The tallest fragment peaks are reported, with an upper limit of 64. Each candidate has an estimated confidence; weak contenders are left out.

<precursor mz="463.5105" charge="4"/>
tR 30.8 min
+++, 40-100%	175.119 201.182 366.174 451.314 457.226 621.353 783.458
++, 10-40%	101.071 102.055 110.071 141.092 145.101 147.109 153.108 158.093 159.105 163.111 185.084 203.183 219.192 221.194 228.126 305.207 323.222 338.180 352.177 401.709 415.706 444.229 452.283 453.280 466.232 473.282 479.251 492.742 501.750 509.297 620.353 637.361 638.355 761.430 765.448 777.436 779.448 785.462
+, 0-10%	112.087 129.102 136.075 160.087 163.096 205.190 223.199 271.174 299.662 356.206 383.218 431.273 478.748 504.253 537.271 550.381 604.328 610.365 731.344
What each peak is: imm E (102.06) | imm H (110.07) | b2-18^2 (299.66) | b3^2 (366.17) | b4^2 (415.71) | y1 (451.31) | y6-17^2 (452.28) | b5-18^2 (457.23) | b5^2 (466.23) | b1 (479.25) | b6-18^2 (492.74) | b6^2 (501.75) | b7^2 (537.27) | y2 (550.38) | b3 (731.34)
Call: [iTRAQ8plex]-C[Propionamide]HDVTAAVEVK[iTRAQ8plex], 90%
Formula: C66[13C]14H135N21[15N]2O24S
Precursor mass error: -2.8 ppm
Explained intensity: 29%
Cleavages seen: 8 of 10
Precursor neutral mass: 1850.013 Da
Order not shown by the fragments: H2-D3, V8-E9

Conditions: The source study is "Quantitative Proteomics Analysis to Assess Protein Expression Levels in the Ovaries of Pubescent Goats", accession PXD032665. Sample: Capra hircus. Recorded for this sample: strain: Anhui white goat; material: ovary; itraq mix: prepubertal and pubertal ovaries. Cleavage enzyme: trypsin. Instrument used: Q Exactive HF.